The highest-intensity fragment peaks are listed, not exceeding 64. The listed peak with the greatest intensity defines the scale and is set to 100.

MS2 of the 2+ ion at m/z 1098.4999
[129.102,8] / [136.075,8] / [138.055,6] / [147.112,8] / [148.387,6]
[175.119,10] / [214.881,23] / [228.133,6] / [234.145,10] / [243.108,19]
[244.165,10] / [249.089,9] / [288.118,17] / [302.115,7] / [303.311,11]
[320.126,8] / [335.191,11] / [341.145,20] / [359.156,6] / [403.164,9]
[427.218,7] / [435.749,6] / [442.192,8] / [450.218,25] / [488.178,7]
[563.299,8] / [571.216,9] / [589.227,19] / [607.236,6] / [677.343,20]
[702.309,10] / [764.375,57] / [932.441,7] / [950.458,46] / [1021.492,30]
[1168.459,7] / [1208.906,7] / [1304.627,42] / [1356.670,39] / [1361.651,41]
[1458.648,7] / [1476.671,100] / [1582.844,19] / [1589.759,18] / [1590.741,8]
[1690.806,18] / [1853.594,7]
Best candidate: GETAM(+15.99)TIN(+0.98)GPWAWSNIDTSK (very strong)
Modified residues: oxidation on M5 and deamidation on N8
Formula: C95H142N24O34S
Backbone bonds with an ion: 16 of 19
From protein: Maltose/maltodextrin-binding periplasmic protein (malE, P0AEX9)
Residues: 246-265
Taxon: Escherichia coli
Fragment matches:
- y1-H2O+, 129.102
- y1+, 147.112
- internal NI, 228.133
- y2+, 234.145
- internal M(+15.99)T, 249.089
- b3+, 288.118
- internal TAM(+15.99)-H2O, 302.115
- internal TAM(+15.99), 320.126
- y3+, 335.191
- b4-H2O+, 341.145
- b4+, 359.156
- b5-CH4SO+, 442.192
- y4+, 450.218
- b5-H2O+, 488.178
- y5+, 563.299
- b6-H2O+, 589.227
- b6+, 607.236
- y6+, 677.343
- b7-H2O+, 702.309
- y7+, 764.375
- y8-H2O+, 932.441
- y8+, 950.458
- y9+, 1021.492
- y11+, 1304.627
- y12+, 1361.651
- y13-H2O+, 1458.648
- y13+, 1476.671
- y14+, 1589.759
- y15+, 1690.806

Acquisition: Proteins were subjected to digestion with trypsin. The peptides were measured on Q Exactive HF.